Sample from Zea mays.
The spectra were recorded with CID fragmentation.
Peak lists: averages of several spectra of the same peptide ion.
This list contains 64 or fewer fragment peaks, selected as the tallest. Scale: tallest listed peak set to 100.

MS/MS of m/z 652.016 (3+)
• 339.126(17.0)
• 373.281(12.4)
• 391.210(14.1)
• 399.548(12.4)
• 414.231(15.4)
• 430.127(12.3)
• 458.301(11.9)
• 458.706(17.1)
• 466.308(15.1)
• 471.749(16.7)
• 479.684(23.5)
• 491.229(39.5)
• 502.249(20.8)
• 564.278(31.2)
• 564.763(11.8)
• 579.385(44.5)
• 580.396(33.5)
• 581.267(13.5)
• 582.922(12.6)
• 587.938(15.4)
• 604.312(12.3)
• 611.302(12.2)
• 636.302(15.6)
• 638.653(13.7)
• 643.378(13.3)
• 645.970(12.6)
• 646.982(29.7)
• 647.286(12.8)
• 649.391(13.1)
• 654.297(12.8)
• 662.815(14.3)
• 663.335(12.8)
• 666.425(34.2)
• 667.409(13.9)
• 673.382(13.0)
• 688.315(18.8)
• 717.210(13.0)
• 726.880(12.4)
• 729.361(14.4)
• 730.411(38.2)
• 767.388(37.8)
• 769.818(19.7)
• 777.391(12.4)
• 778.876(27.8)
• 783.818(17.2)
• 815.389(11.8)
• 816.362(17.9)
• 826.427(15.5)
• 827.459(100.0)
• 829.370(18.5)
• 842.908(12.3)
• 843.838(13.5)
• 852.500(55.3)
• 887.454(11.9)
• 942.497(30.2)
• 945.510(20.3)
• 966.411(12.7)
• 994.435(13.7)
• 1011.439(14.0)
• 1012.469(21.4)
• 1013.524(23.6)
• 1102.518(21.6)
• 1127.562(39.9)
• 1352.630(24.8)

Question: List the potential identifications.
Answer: {"RLPVISWC[Carbamidomethyl]DPGSGAVLAR": "99%"}

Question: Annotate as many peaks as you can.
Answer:
414.231 y9++
430.127 internal C[Carbamidomethyl]DPG
458.301 y4
466.308 b4
471.749 y10++
564.278 b9++
579.385 b5
580.396 b5 isotope
636.302 y12-NH3++
649.391 b6-NH3
666.425 b6
673.382 y7
688.315 y13++
730.411 y8
827.459 y9
842.908 y16++
852.500 b7
942.497 y10
1102.518 y11
1127.562 b9

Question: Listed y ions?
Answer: y4, y7, y8, y9, y10, y11, y13 and y16.

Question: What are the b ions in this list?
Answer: b4, b5, b6, b7 and b9.